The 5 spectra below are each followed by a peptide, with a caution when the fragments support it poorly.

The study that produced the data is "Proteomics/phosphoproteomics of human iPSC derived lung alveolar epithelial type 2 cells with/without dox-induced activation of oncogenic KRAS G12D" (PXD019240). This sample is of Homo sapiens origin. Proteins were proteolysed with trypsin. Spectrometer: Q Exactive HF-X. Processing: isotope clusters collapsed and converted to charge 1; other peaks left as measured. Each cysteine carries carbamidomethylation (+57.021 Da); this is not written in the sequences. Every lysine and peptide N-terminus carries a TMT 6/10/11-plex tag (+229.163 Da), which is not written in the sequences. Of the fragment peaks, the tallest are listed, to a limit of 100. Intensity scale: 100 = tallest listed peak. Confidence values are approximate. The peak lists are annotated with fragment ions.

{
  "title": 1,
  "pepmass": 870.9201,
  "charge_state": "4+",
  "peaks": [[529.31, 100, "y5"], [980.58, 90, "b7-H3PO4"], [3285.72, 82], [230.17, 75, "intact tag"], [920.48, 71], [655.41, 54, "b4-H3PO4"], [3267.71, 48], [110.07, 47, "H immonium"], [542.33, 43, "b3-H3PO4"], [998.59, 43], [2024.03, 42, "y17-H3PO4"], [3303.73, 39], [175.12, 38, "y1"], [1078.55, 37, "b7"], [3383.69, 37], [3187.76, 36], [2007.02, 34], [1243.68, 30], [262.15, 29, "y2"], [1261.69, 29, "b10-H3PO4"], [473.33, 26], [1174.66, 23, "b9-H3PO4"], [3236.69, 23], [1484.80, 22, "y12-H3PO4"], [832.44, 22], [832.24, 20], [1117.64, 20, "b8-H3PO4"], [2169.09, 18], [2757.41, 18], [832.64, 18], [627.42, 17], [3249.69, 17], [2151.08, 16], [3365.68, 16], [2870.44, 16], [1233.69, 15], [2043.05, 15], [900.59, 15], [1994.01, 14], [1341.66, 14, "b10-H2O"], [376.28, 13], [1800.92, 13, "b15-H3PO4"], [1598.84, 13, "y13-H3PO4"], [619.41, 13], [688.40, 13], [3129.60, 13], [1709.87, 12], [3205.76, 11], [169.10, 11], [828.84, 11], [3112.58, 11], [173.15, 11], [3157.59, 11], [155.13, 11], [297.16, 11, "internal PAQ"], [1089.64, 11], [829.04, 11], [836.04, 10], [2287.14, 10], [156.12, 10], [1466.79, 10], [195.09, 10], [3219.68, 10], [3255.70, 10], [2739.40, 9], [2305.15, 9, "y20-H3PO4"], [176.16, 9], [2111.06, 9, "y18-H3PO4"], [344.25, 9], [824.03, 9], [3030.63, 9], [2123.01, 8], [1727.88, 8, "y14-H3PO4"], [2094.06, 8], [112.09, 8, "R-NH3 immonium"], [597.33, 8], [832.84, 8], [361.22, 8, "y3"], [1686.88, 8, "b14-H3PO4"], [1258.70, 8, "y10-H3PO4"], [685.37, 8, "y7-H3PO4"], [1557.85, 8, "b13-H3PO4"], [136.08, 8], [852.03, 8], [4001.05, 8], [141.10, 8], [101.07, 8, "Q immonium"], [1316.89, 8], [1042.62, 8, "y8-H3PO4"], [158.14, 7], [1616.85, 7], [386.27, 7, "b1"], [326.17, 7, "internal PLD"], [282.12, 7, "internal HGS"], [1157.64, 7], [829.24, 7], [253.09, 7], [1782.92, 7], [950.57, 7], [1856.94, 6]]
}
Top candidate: RSS[+79.9663]LPLDHGSPAQENPESEKSS[+79.9663]PAVSR
Match probability: 55%
Next best: RS[+79.9663]SLPLDHGSPAQENPESEKSS[+79.9663]PAVSR, probability 25%; RSS[+79.9663]LPLDHGSPAQENPESEKS[+79.9663]SPAVSR, probability 10%; RS[+79.9663]SLPLDHGSPAQENPESEKS[+79.9663]SPAVSR, probability 5%
Positional isomers that this scan does not fully resolve.
From protein: DENN domain-containing protein 4C (DENND4C, Q5VZ89)
Position in protein: 1276-1302
Organism: Homo sapiens

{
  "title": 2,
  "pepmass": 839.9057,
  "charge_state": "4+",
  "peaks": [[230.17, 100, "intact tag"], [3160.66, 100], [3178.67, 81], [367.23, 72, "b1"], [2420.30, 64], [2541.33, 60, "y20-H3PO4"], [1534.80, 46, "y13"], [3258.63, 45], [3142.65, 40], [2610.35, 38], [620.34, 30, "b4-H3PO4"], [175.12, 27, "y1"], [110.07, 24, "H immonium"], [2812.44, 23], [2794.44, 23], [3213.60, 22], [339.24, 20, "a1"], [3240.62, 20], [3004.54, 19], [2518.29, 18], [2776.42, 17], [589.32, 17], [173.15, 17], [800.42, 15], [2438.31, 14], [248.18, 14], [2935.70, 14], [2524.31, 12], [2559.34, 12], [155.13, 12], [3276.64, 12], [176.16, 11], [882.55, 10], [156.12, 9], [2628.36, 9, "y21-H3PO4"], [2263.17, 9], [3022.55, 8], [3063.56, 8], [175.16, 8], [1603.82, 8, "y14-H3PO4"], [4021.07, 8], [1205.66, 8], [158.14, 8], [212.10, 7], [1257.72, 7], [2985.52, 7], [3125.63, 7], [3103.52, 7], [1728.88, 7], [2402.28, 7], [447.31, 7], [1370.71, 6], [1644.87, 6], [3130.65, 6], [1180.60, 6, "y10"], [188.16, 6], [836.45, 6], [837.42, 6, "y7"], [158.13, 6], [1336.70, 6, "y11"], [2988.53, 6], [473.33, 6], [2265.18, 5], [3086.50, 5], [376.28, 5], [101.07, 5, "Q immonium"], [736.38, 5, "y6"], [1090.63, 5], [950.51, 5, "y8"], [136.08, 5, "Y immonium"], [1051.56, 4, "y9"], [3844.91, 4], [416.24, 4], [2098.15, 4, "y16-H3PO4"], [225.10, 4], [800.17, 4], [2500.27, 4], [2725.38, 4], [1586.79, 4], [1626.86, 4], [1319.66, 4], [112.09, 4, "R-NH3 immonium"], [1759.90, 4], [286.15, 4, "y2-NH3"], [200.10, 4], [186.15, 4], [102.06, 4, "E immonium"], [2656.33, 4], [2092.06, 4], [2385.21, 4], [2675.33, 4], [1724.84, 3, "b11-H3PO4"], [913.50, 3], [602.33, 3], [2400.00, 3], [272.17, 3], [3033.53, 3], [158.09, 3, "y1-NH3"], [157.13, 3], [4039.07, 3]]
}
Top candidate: HPS[+79.9663]SPCSVKHS[+79.9663]PTRETLTYAQAQR
Match probability: 55%
Next best: HPSS[+79.9663]PCSVKHS[+79.9663]PTRETLTYAQAQR, probability 35%
Positional isomers that this scan does not fully resolve.
From protein: Bromodomain-containing protein 1 (BRD1, O95696)
Position in protein: 15-38
Organism: Homo sapiens

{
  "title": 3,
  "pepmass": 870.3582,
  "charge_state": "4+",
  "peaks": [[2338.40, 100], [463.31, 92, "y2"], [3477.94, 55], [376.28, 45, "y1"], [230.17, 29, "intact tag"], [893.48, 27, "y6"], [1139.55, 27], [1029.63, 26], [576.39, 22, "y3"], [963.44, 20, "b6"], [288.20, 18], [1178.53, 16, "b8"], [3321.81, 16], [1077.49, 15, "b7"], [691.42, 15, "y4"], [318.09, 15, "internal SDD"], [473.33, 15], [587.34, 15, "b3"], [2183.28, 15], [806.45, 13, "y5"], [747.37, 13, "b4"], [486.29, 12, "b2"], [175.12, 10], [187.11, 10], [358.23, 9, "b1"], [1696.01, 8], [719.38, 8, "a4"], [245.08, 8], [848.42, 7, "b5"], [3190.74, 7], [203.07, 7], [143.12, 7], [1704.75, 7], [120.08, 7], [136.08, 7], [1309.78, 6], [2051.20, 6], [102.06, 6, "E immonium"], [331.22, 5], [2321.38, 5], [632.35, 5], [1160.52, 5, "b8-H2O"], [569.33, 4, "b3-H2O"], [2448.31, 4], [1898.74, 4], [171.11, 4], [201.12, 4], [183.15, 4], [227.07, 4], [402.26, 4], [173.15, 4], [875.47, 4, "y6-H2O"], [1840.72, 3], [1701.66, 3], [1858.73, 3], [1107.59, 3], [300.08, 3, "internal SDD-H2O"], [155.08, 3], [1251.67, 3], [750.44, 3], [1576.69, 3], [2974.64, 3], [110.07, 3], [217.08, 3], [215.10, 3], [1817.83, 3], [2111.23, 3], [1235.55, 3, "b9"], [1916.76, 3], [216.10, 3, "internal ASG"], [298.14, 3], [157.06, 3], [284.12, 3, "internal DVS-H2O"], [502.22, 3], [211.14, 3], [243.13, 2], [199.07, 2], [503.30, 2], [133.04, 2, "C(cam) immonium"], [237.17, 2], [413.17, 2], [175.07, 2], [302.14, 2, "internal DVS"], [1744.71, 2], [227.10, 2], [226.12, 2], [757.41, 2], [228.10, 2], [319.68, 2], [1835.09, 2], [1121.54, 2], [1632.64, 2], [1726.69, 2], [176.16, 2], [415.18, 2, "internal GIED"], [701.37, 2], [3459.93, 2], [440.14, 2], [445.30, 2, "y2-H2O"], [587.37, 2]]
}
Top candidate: QQTCTDNTGDS[+79.9663]DDS[+79.9663]ASGIEDVSDDLSK
Match probability: 40%
Next best: QQTCTDNTGDS[+79.9663]DDSAS[+79.9663]GIEDVSDDLSK, probability 30%; QQTCTDNTGDSDDS[+79.9663]AS[+79.9663]GIEDVSDDLSK, probability 30%
Positional isomers that this scan does not fully resolve.
From protein: Terminal uridylyltransferase 4 (TUT4, Q5TAX3)
Position in protein: 215-241
Organism: Homo sapiens

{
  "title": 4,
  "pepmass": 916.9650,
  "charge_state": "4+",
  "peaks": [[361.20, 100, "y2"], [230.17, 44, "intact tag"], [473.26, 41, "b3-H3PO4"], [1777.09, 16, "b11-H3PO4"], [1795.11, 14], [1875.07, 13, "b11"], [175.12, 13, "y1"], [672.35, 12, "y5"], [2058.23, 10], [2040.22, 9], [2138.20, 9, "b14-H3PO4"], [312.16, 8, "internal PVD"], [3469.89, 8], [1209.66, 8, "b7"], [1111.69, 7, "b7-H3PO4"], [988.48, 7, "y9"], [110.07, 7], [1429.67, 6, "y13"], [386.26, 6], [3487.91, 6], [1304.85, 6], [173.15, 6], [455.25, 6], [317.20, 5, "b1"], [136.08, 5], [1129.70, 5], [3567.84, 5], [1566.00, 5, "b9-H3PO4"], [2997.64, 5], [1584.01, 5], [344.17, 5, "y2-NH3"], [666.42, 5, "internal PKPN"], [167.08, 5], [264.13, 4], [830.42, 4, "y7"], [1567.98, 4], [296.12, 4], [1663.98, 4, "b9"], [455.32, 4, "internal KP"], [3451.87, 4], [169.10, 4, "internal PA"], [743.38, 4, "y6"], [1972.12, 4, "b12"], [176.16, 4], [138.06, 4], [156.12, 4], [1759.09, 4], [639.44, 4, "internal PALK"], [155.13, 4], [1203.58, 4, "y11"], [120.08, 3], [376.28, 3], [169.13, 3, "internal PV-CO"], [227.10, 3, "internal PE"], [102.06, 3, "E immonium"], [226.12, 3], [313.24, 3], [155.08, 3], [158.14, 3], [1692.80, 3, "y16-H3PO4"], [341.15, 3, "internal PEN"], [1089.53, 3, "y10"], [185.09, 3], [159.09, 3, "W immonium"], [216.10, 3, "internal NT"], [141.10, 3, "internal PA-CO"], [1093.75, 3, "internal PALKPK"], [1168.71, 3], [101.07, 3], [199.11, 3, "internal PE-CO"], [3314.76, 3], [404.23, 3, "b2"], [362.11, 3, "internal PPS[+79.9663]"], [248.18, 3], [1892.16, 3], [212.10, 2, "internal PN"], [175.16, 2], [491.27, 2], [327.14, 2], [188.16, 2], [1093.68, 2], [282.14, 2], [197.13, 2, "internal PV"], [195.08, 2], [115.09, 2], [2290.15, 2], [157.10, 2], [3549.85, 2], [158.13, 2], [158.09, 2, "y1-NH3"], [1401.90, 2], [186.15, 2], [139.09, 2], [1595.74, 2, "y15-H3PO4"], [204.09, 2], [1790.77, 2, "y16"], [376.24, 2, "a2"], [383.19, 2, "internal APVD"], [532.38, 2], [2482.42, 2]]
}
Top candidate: SSS[+79.9663]PALKPKPNPPS[+79.9663]PENTASSAPVDWR
Match probability: 98%
Calculated monoisotopic mass: 3663.8308 Da
Error: +0.0 ppm
From protein: Uncharacterized protein C6orf132 (C6orf132, Q5T0Z8)
Position in protein: 436-462
Organism: Homo sapiens

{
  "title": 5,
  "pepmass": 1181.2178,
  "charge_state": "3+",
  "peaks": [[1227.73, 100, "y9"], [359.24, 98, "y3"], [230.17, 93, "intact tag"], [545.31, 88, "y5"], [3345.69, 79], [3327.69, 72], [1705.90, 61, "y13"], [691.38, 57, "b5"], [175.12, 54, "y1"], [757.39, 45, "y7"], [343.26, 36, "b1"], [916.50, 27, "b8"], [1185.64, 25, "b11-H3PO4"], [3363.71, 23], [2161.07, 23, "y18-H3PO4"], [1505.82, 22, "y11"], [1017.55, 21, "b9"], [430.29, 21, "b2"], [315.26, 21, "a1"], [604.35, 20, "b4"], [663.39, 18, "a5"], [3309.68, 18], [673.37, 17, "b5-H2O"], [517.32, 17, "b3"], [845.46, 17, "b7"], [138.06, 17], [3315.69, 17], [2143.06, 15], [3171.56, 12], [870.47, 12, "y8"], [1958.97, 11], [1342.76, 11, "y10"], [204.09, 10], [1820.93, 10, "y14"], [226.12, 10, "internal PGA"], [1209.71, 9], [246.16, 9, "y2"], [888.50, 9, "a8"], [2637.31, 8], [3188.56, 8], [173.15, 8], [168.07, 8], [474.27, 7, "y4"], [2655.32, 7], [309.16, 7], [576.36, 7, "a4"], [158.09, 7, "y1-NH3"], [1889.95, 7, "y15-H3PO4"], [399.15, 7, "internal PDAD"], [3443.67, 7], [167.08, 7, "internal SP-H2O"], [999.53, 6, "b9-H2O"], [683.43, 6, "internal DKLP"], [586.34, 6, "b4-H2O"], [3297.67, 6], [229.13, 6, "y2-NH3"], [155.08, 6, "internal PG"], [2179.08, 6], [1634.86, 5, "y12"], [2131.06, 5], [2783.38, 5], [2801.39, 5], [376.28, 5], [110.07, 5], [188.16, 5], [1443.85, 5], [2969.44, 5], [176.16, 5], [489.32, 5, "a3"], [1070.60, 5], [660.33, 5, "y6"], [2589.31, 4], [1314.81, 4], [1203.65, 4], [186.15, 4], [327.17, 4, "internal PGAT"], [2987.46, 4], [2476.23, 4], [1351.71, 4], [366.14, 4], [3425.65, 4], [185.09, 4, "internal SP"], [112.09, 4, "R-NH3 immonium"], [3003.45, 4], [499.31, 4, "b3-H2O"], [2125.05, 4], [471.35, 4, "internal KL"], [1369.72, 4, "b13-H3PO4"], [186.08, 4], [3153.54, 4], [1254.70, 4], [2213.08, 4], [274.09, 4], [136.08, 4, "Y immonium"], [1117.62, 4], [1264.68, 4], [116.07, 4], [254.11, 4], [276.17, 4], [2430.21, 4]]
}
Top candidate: LSSSSPGATVS[+79.9663]PSSS[+79.9663]DAEYDKLPDADLAR
Match probability: 60%
Next best: LSSSSPGATVS[+79.9663]PSS[+79.9663]SDAEYDKLPDADLAR, probability 20%; LSSSSPGATVS[+79.9663]PS[+79.9663]SSDAEYDKLPDADLAR, probability 5%
Positional isomers that this scan does not fully resolve.
From protein: Nuclear receptor coactivator 7 (NCOA7, Q8NI08)
Position in protein: 169-197
Organism: Homo sapiens